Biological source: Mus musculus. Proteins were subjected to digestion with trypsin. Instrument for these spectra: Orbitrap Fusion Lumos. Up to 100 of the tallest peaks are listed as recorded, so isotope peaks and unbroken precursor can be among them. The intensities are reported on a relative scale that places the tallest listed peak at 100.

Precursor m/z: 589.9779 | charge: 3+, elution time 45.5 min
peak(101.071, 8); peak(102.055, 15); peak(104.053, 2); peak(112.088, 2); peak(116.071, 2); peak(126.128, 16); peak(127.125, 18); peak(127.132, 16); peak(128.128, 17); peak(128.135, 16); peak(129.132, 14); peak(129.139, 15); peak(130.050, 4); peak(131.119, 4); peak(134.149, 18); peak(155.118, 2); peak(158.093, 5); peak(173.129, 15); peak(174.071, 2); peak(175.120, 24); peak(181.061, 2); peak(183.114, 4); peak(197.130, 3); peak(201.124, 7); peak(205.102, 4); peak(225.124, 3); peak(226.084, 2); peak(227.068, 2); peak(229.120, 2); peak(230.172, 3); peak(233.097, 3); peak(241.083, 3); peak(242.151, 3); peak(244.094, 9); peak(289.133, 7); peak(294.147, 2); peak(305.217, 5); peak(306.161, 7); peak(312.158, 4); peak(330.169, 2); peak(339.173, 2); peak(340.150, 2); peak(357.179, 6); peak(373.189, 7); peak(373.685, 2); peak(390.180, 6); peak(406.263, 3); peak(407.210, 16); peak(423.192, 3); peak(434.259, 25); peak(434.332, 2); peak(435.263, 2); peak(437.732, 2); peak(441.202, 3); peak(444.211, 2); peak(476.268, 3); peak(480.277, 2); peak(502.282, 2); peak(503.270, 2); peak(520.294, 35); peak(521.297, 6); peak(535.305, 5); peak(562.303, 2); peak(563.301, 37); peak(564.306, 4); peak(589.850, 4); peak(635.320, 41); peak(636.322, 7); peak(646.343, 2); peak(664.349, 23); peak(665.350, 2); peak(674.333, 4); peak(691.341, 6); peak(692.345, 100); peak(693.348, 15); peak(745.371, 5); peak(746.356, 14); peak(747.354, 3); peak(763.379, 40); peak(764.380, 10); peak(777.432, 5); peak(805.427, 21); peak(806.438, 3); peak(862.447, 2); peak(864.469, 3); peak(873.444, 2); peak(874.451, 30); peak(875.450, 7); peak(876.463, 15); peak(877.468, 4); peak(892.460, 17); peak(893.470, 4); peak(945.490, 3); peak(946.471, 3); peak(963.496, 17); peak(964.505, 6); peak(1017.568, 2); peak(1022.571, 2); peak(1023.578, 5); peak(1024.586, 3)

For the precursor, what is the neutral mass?
1766.912 Da [(m/z − 1.00728) × 3].

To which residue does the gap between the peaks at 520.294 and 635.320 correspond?
Between the peaks lies a gap of 115.026, matching aspartate (D), for which the residue mass is 115.027.

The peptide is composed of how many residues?
12 residues long.

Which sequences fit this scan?
[+304.2071]-EEELSLQDITMR
Conf.: confident

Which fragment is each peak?
692.35: b(3)+
635.32: y(5)+
763.38: y(6)+
563.30: b(2)+
520.29: y(4)+
874.45: b(5)-H2O+
434.26: b(1)+
175.12: y(1)+
664.35: a(3)+
805.43: b(4)+
134.15: reporter ion
127.13: reporter ion
892.46: b(5)+
963.50: y(8)+
128.13: reporter ion
128.14: reporter ion
407.21: y(3)+
126.13: reporter ion
127.13: reporter ion
173.13: LS-CO internal
876.46: y(7)+
129.14: reporter ion
102.06: immonium E
693.35: b(3)+ isotope
746.36: y(6)-NH3+
129.13: reporter ion
764.38: y(6)+ isotope
244.09: QD internal
101.07: immonium Q
289.13: y(2)-NH3+
201.12: LS internal
373.19: y(6)-H2O++
875.45: b(5)-H2O+ isotope
306.16: y(2)+
636.32: y(5)+ isotope
390.18: y(3)-NH3+
964.51: y(8)+ isotope
357.18: LQD internal
521.30: y(4)+ isotope
777.43: a(4)+
535.31: a(2)+
305.22: cleaved tag
158.09: y(1)-NH3+
745.37: y(6)-H2O+
183.11: LS-H2O internal
877.47: y(7)+ isotope
312.16: ELS-H2O internal
205.10: TM-CO internal
674.33: b(3)-H2O+
893.47: b(5)+ isotope
564.31: b(2)+ isotope
242.15: LQ internal
747.35: y(6)-NH3+ isotope
233.10: TM internal
945.49: y(8)-H2O+
406.26: a(1)+
946.47: y(8)-NH3+
864.47: a(5)+
665.35: a(3)+ isotope
330.17: ELS internal
503.27: y(4)-NH3+
104.05: immonium M
229.12: DI internal
112.09: immonium R-NH3
444.21: SLQD internal
435.26: b(1)+ isotope
502.28: y(4)-H2O+